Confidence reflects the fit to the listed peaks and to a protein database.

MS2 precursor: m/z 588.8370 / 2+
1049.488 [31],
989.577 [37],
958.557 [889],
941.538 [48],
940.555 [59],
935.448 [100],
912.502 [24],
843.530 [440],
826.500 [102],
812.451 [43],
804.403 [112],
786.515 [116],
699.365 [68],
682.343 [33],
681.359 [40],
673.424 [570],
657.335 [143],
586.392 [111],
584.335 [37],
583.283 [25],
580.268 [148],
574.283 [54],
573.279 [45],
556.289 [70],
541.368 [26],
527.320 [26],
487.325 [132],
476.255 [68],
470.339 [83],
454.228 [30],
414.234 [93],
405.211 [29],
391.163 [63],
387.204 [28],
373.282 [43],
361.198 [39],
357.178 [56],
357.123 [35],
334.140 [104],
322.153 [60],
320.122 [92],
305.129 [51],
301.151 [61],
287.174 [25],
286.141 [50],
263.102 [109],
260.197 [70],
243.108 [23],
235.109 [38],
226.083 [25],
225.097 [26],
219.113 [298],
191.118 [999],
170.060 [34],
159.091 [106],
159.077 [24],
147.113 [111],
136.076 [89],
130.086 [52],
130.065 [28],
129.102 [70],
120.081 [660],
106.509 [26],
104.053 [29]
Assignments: 120.081 immonium F, 129.102 y1-H2O, 130.086 y1-NH3, 147.113 y1, 191.118 a2, 219.113 b2, 235.109 int(FD-CO), 260.197 y2, 263.102 int(FD), 286.141 int(DGL), 301.151 int(SVN), 320.122 int(FDG), 334.140 b3, 373.282 y3, 391.163 b4, 414.234 int(LSVN), 487.325 y4, 586.392 y5, 673.424 y6, 786.515 y7, 826.500 y8-NH3, 843.530 y8, 940.555 y9-H2O, 941.538 y9-NH3, 958.557 y9
Interpretation: AFDGLSVNLIK, probability 0.99
PTMs: none
Formula: C54H89N13O16
Theoretical neutral mass: 1175.6550 Da
Explained intensity: 73%
Precursor neutral mass: 1175.659 Da
Residues the ladder does not order: A1-F2

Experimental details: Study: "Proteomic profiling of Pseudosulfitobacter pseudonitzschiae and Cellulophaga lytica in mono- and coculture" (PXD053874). Species listed for the study: Cellulophaga lytica and Pseudosulfitobacter pseudonitzschiae. Recorded for this sample: material: cells from agar colonies; medium: RMAR agar (1.2% agar). Peptides were produced with trypsin as the protease. The instrument was Orbitrap Exploris 480, and the fragmentation method was HCD.